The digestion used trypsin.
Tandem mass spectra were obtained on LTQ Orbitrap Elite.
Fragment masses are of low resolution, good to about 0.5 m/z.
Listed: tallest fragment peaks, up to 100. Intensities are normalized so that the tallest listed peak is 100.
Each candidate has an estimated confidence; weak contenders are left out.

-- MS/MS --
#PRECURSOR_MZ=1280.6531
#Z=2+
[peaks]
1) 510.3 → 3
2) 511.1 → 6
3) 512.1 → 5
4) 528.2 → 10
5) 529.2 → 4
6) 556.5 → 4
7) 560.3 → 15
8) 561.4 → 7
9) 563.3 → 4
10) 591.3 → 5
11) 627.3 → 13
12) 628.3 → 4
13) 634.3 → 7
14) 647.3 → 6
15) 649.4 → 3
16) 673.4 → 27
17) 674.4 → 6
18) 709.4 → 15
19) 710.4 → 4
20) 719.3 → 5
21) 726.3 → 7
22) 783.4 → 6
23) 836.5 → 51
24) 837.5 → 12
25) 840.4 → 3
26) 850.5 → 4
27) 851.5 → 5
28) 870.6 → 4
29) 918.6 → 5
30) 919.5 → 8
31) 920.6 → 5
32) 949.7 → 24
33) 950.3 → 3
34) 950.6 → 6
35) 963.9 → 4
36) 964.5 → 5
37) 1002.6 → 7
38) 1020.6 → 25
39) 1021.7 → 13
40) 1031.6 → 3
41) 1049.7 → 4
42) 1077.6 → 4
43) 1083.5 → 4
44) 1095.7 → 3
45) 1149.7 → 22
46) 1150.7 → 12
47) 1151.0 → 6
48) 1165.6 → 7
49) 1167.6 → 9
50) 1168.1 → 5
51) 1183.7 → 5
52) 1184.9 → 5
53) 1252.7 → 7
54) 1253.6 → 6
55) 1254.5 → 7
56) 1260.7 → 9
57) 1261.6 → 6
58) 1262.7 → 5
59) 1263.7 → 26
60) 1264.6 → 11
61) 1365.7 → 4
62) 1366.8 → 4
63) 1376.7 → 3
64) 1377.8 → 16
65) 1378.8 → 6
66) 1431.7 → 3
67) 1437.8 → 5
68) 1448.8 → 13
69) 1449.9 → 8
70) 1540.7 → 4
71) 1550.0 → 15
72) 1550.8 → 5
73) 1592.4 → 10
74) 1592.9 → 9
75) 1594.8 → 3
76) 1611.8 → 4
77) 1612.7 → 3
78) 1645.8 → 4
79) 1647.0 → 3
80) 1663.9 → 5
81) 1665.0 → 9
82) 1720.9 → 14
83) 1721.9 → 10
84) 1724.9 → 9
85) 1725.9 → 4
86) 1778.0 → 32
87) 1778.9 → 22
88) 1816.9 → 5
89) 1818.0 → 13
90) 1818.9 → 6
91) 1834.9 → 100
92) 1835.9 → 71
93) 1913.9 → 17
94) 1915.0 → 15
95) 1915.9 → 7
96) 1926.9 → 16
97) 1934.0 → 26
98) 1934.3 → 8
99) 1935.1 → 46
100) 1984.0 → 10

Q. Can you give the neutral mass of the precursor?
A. 2559.292 Da; that is (m/z − 1.00728) times 2.

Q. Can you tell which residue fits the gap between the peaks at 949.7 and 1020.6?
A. The residue matching the gap of 70.9 is alanine (A), residue mass 71.0.

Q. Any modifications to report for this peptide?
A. No, none.

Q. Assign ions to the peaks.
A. {"y5": 560.3, "y6 +L": 673.4, "y7 +Y": 836.5, "y8 +L": 949.7, "y9 +A": 1020.6, "y10 +E": 1149.7, "y12 +VE": 1377.8, "y13 +A": 1448.8, "y14 +T": 1550.0, "y15 +N": 1663.9, "y16 +G": 1720.9, "y17 +G": 1778.0, "y18 +G": 1834.9, "y19 +V": 1934.0, "b5": 528.2, "b6 +V": 627.3, "b7 +V": 726.3, "b8 +G": 783.4, "b9 +G": 840.4, "b13": 1183.7, "b16 +VEE": 1540.7, "b17 +A": 1611.8, "b18 +L": 1724.9, "y9-H2O": 1002.6, "y11-H2O": 1260.7, "y13-NH3": 1431.7, "y15-H2O": 1645.8, "y18-H2O": 1816.9, "y18-NH3": 1818.0, "b5-H2O": 510.3, "b7-NH3": 709.4, "b13-H2O": 1165.6, "b17-NH3": 1594.8, "b20-NH3": 1984.0, "b5 iso1": 529.2, "y5 iso1": 561.4, "b6 iso1": 628.3, "y6 iso1": 674.4, "b7-NH3 iso1": 710.4, "y7 iso1": 837.5, "y9 iso1": 1021.7, "y10 iso1": 1150.7, "y12 iso1": 1378.8, "y13 iso1": 1449.9, "y14 iso1": 1550.8, "b17 iso1": 1612.7, "y15-H2O iso1": 1647.0, "y16 iso1": 1721.9, "b18 iso1": 1725.9, "y17 iso1": 1778.9, "y18-NH3 iso1": 1818.9, "y18 iso1": 1835.9}

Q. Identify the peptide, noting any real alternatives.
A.
- NQDVAVVGGGNTAVEEALYLSNIAR (almost certain)

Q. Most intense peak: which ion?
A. m/z 1834.9 is y18: the last 18 residues (GGGNTAVEEALYLSNIAR), charge 1+.

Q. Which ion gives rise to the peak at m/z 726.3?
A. The ion at m/z 726.3 is b7, corresponding to the first 7 residues (NQDVAVV), charge 1+.

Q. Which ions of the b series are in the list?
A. b5, b6, b7, b8, b9, b13, b16, b17 and b18.

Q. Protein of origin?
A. Thioredoxin reductase (BAE27_05710, A0A1E7YNZ8), residues 152 to 176.